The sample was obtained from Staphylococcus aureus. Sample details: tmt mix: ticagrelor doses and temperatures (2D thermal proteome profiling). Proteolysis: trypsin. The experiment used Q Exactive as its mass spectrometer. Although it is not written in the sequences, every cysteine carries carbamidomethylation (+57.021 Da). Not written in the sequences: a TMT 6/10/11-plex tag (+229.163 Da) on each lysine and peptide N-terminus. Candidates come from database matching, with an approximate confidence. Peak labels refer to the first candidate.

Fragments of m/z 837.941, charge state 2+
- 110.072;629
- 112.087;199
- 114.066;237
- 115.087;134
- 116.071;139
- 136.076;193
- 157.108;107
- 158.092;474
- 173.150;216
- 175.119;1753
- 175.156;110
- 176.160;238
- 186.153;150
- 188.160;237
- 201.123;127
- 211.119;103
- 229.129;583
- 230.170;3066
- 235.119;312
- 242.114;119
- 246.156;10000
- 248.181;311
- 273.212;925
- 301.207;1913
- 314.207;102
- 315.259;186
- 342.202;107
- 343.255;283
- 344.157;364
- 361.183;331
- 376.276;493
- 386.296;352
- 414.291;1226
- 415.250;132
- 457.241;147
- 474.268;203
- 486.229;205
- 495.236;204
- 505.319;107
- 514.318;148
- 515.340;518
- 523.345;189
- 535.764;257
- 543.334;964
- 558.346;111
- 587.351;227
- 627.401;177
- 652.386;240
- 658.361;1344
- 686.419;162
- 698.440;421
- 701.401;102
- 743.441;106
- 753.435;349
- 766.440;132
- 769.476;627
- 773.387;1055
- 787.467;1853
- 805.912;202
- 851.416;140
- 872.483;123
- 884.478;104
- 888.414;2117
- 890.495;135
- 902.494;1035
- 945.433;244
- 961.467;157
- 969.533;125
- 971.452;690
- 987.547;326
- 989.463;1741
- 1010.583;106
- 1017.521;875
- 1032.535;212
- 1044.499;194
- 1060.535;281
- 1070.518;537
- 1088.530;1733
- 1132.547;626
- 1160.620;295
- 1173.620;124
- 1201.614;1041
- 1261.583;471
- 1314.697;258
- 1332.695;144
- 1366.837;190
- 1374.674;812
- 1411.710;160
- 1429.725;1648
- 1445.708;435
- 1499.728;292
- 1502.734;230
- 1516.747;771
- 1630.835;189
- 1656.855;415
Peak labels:
246.156	y2
230.170	intact tag
888.414	b6
301.207	b1
787.467	y7
175.119	y1
989.463	b7
1088.530	b8
1429.725	b11
658.361	b4
414.291	b2
773.387	b5
1201.614	b9
902.494	y8
543.334	b3
273.212	a1
1017.521	y9
1374.674	y12
971.452	b7-H2O
1132.547	y10
229.129	y2-NH3
1070.518	b8-H2O
515.340	a3
158.092	y1-NH3
1261.583	y11
344.157	y3-NH3
386.296	a2
361.183	y3
1060.535	a8
1314.697	b10
587.351	y5
474.268	y4
112.087	imm. R-NH3
686.419	y6
1411.710	b11-H2O
961.467	a7
457.241	y4-NH3
201.123	int(TV)
1173.620	a9
342.202	int(IID)
157.108	y1-H2O
884.478	y8-H2O
314.207	int(TVI)
Candidate peptides:
  ALEDDDTVIIDAR | 99%
Mods: only the fixed ones; Calculated mass: 1673.8675 Da; Matched intensity: 77%; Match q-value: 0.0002; Species: Staphylococcus aureus; Measured neutral mass: 1673.867 Da; Order taken from the database: none